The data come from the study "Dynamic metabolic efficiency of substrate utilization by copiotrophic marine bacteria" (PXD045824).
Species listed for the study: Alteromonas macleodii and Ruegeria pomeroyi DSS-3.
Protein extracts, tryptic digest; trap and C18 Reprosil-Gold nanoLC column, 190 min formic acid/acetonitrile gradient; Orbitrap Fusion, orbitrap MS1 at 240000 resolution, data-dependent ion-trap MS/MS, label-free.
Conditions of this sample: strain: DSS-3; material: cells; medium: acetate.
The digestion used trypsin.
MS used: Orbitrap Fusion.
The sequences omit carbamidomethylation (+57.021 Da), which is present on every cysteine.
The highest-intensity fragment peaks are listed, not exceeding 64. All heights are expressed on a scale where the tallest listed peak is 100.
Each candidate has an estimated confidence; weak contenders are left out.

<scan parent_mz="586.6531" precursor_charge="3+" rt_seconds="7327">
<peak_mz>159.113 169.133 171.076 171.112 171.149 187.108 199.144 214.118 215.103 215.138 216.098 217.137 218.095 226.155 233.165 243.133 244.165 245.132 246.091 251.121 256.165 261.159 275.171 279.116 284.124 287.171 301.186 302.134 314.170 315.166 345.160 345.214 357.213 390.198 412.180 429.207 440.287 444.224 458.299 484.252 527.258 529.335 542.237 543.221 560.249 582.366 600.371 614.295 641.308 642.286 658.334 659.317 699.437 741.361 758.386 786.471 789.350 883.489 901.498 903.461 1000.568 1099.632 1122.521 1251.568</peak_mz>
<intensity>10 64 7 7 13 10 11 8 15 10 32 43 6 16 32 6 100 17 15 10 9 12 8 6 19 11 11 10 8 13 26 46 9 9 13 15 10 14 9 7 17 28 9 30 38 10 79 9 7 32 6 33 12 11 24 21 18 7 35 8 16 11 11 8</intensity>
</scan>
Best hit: SGAVNMVVVDSVAALTPK
Assignment confidence: almost certain, 99%
Calculated mass: 1756.9393 Da | Mass error: -1.1 ppm | Bond coverage: 14 of 17 | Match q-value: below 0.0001 | From protein: Protein RecA (recA, Q5LRU0) | Location: 139-156 | Order not fixed by the main ion series: S1-A3, P17-K18
What each peak is: 159.11 [internal SV-CO], 171.11 [internal AV], 171.15 [internal VV-CO], 187.11 [internal SV], 199.14 [internal VV], 214.12 [internal VN], 215.10 [internal VD], 215.14 [internal LT], 216.10 [b_3], 218.10 [internal NM-CO], 226.16 [y_2-H2O], 244.17 [y_2], 246.09 [internal NM], 256.17 [y_5-H2O^2], 284.12 [internal VDS-H2O], 287.17 [a_4], 302.13 [internal VDS], 314.17 [internal VVD], 315.17 [b_4], 345.16 [internal VNM], 345.21 [y_3], 357.21 [internal AALT], 412.18 [b_5-NH3], 429.21 [b_5], 440.29 [y_4-H2O], 444.22 [internal VNMV], 458.30 [y_4], 529.34 [y_5], 542.24 [b_6-H2O], 543.22 [b_6-NH3], 560.25 [b_6], 582.37 [y_6-H2O], 600.37 [y_6], 641.31 [b_7-H2O], 642.29 [b_7-NH3], 659.32 [b_7], 699.44 [y_7], 741.36 [b_8-NH3], 758.39 [b_8], 786.47 [y_8], 883.49 [y_9-H2O], 901.50 [y_9], 1000.57 [y_10], 1099.63 [y_11]
Another precursor seems to contribute: LMFLEGYLFDHDAGK (3+), giving 245.13 [b_2], 275.17 [y_3], 390.20 [y_4], 527.26 [y_5], 789.35 [y_7], 1122.52 [y_10], 1251.57 [y_11]